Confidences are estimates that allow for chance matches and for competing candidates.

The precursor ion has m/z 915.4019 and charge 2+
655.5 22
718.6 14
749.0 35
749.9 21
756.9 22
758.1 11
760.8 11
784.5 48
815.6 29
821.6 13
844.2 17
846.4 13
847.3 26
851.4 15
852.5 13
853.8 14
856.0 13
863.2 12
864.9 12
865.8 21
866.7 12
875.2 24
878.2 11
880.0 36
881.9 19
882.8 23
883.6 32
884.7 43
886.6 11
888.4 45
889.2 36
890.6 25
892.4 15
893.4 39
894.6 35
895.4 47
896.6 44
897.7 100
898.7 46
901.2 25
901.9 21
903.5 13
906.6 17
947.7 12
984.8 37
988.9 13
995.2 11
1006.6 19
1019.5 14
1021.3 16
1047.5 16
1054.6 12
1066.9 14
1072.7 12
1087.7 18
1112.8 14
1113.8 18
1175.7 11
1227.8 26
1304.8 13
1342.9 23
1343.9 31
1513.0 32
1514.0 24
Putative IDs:
1. LSGTEDDQTVEEYESK (99%)
Chemical formula: C75H116N18O35
Monoisotopic mass: 1828.7850 Da
Mass error: +2.3 ppm
Intensity explained: 20%
Bonds covered: 9 of 15
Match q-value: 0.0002
Order taken from the database: L1-S2, G3-E5, Y13-K16
Assignments: 655.5 [y5] | 718.6 [b7] | 784.5 [y6] | 815.6 [y14^2] | 883.6 [y7] | 906.6 [prec-H2O^2] | 947.7 [b9] | 984.8 [y8] | 1112.8 [y9] | 1175.7 [b11] | 1227.8 [y10] | 1304.8 [b12] | 1342.9 [y11]

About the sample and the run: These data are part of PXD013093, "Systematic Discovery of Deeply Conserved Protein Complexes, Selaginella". Source species: Selaginella moellendorffii. The digest was prepared with trypsin. MS/MS acquired on Orbitrap Fusion Lumos. Fragment masses are of low resolution, good to about 0.5 m/z.